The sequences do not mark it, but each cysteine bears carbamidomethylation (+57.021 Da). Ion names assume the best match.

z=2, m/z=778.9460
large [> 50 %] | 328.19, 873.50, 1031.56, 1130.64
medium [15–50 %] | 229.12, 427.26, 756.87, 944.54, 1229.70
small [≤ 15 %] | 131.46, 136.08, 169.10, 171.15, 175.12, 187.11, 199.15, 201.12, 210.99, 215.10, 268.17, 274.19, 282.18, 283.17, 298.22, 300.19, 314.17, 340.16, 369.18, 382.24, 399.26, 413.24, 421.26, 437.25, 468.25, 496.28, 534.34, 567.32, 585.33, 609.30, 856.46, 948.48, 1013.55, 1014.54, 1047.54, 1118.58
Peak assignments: 169.10 is internal AP | 171.15 is internal VV-CO | 175.12 is y_1 | 187.11 is internal VS | 199.15 is internal VV | 201.12 is a_2 | 215.10 is internal DV | 229.12 is b_2 | 274.19 is y_2 | 298.22 is internal VVV | 300.19 is a_3 | 314.17 is internal DVV | 328.19 is b_3 | 340.16 is internal PNQ | 399.26 is a_4 | 413.24 is internal DVVV | 421.26 is y_3 | 427.26 is b_4 | 437.25 is y_7++ | 534.34 is y_4 | 856.46 is y_7-NH3 | 873.50 is y_7 | 944.54 is y_8 | 1013.55 is y_9-H2O | 1014.54 is y_9-NH3 | 1031.56 is y_9 | 1130.64 is y_10 | 1229.70 is y_11
Rank 1: LDVVVSAPNQIFVR - 99%
Mass error: +3.4 ppm
Bond coverage: 10 of 13
Species: Brucella abortus
Order not shown by the fragments: L1-D2, P8-Q10

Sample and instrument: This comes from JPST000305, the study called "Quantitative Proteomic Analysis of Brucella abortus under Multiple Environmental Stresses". Sample from Brucella abortus. Brucella abortus was exposed for 3 h to seven single stresses (serum, nutrient starvation, acid/heat/salt/osmotic, peroxide/nitric oxide, oxygen deficiency, iron limitation, polymyxin B) and a combined multi-stress, then compared with a control grown in tryptic soy broth. Label-free proteomics quantified the proteome changes, with two biological and two technical replicates per condition. Sample details: strain: 104-M; material: cells. The digesting enzyme was trypsin. Spectra from Q Exactive.